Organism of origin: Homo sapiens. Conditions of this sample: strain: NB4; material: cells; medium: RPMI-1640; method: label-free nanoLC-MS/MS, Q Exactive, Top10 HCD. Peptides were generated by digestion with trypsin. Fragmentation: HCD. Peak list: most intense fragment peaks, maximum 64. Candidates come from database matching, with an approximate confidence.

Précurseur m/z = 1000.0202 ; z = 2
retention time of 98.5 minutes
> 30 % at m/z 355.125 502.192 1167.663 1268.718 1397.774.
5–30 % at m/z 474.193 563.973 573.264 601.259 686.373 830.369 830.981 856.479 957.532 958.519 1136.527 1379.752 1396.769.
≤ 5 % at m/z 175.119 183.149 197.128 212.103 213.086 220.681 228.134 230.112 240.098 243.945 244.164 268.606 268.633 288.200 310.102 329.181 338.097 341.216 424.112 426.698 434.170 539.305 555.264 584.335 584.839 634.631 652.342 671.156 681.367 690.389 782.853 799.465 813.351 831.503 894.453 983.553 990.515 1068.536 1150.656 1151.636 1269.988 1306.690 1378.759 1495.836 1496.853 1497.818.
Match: [+42.0106]-QADFVQTPITGIFGGHIR (99%)
PTMs: acetylation on the N-terminus
Molecular formula: C91H139N25O26
Monoisotopic mass: 1998.0323 Da
Precursor mass error: -3.2 ppm
Explained intensity: 44%
Cleavages seen: 10 of 17
Protein: Ubiquitin carboxyl-terminal hydrolase 10 (USP10, Q14694)
Location: 594-611
Organism: Homo sapiens
Precursor neutral mass: 1998.026 Da
Explained peaks:
175.119  y1
288.200  y2
539.305  y5
686.373  y6
856.479  y8
957.532  y9
1167.663  y11
584.335  y11^2+
1268.718  y12
1396.769  y13
1495.836  y14
1378.759  y13-H2O
1379.752  y13-NH3
329.181  int. VQT
584.839  y11^2+ isotope
1397.774  y13 isotope